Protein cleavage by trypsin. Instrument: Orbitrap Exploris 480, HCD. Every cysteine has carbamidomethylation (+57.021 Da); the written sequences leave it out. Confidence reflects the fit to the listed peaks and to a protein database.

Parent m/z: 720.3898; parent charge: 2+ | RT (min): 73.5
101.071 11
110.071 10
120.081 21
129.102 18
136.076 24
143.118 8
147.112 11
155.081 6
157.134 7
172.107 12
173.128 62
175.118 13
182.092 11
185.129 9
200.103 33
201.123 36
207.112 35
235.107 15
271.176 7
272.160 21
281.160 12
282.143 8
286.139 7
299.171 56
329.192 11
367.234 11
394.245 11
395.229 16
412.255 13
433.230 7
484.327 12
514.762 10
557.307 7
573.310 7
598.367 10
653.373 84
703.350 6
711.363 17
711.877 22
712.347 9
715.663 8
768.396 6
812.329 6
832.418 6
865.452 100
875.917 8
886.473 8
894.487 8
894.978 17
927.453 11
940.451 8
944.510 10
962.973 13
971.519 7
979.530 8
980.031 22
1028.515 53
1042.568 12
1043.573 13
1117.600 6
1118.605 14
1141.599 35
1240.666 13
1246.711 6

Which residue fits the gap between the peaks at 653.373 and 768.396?
The match is aspartate (D): gap 115.023, residue mass 115.027.

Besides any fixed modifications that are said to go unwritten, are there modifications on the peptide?
None.

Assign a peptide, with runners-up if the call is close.
QAVIYPDPLNPGR
Confidence: 90%

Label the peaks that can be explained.
175.118 → y1+
329.192 → y3+
653.373 → y6+
768.396 → y7+
865.452 → y8+
433.230 → y8++
1028.515 → y9+
514.762 → y9++
1141.599 → y10+
1240.666 → y11+
200.103 → b2+
299.171 → b3+
412.255 → b4+
182.092 → b2-H2O+
281.160 → b3-H2O+
282.143 → b3-NH3+
394.245 → b4-H2O+
395.229 → b4-NH3+
557.307 → b5-H2O+
979.530 → b9-H2O+
101.071 → a1+
172.107 → a2+
271.176 → a3+
711.877 → precursor-NH3++
155.081 → int PG
136.076 → imm Y
Probably mixed in: SLAVDAINQKNEYINPVIR (3+), giving b2+ 201.123, b3+ 272.160, y4+ 484.327, y5+ 598.367, y9+ 1117.600